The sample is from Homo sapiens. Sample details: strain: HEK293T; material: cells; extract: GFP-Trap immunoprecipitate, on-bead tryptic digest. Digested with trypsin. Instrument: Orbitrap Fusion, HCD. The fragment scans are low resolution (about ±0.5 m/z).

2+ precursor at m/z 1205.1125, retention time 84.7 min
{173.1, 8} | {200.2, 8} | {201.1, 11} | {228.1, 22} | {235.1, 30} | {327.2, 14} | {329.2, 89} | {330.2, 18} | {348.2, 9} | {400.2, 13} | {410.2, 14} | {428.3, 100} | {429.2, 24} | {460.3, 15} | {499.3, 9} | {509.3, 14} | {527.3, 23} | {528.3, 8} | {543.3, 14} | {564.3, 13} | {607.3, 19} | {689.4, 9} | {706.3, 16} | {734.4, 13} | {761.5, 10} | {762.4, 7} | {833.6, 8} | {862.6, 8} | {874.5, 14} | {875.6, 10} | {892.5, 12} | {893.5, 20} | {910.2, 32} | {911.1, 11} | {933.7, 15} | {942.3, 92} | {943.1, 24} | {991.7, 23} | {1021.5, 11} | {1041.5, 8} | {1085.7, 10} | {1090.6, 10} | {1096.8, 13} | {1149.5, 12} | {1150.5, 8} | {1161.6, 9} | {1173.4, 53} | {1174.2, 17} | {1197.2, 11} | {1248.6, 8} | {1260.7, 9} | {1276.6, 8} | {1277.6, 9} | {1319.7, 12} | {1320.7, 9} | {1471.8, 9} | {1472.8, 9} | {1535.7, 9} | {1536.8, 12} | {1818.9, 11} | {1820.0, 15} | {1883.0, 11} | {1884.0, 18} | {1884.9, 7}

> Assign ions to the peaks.
428.3 b4, 942.3 y16²⁺, 329.2 b3, 429.2 b4 isotope, 527.3 b5, 991.7 y17²⁺, 607.3 y5 or b6-NH3, 706.3 y6, 460.3 y4, 509.3 b5-H2O, 874.5 b8, 410.2 b4-H2O, 400.2 a4, 1149.5 y9, 892.5 y7, 1319.7 y11, 1883.0 y16, 1021.5 y8, 201.1 b2, 1090.6 b10, 761.5 b7, 1535.7 y13, 1161.6 b11, 499.3 a5, 689.4 y6-NH3, 1260.7 b12, 1320.7 y11 isotope, 200.2 y2-H2O, 173.1 a2, 1150.5 y9 isotope, 1041.5 y18²⁺, 1248.6 y10, 528.3 b5 isotope

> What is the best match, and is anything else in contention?
TVQVVPHITDAVQEWVM(ox)NQAK [almost certain, 99%]

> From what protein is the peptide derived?
CTP synthase 2 (CTPS2, Q9NRF8), residues 110 to 130.